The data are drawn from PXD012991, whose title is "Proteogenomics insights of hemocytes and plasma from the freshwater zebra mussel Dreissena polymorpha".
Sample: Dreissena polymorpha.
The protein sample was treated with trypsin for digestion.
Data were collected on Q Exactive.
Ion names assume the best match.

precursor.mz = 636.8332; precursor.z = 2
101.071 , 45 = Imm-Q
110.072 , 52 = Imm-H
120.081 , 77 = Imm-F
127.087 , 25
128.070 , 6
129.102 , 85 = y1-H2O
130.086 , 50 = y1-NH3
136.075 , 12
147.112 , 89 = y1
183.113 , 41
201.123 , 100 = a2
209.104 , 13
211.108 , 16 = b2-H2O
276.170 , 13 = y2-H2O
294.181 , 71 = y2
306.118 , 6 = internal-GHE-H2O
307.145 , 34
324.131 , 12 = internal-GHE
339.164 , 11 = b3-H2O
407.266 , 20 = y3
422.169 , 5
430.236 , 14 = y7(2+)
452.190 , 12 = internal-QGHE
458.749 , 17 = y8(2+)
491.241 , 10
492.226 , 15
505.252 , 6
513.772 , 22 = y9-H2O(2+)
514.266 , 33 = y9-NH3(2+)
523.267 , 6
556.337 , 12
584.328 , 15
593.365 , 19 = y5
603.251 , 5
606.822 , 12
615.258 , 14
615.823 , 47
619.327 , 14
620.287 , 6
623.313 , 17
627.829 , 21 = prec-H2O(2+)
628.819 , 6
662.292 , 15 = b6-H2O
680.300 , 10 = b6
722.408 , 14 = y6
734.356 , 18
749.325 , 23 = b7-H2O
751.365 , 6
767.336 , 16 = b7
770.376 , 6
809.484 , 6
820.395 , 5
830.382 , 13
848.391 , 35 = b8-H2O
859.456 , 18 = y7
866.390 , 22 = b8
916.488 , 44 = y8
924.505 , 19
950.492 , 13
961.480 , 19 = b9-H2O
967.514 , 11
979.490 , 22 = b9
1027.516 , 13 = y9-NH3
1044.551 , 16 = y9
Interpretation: EVQGHESVLFK [0.99]
Chemical formula: C57H89N15O18; Error: +0.7 ppm; Share of listed intensity explained: 71%; Backbone bonds with an ion: 9 of 10; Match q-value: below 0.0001; Protein match: Actin-modulator (DPMN_004108, A0A9D4RVD9); Residues: 180-190; Observed mass: 1271.652 Da